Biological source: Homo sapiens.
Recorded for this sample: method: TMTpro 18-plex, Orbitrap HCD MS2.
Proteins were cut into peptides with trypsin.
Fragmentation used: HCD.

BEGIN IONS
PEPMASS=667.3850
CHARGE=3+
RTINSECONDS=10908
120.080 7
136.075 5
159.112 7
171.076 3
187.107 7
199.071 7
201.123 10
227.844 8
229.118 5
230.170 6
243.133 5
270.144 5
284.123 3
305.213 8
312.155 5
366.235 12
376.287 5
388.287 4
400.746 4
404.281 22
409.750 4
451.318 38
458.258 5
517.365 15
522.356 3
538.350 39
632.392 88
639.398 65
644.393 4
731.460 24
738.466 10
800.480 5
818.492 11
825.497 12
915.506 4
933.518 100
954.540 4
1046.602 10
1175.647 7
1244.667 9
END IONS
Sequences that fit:
1. (tmtpro)-VLDVSDLESVTSK(tmtpro)	0.99
Chemical formula: C75[13C]14H152N16[15N]4O30 | Calculated mass: 1999.1334 Da | Precursor mass error: -0.1 ppm | Explained intensity: 86% | Bond coverage: 12 of 12 | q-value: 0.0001 | Protein: Protein phosphatase Slingshot homolog 3 (SSH3, Q8TE77) | Observed mass: 1999.133 Da
Fragment ions:
  451.32 y1
  538.35 y2
  639.40 y3
  738.47 y4
  825.50 y5
  954.54 y6
  404.28 b1
  517.37 b2
  632.39 b3
  731.46 b4
  818.49 b5
  933.52 b6
  1046.60 b7
  1175.65 b8
  800.48 b5-18
  915.51 b6-18
  1244.67 b9-18
  376.29 a1
  159.11 internal-VS-28
  187.11 internal-VS
  201.12 internal-VT
  229.12 internal-LD
  243.13 internal-LE
  305.21 whole tag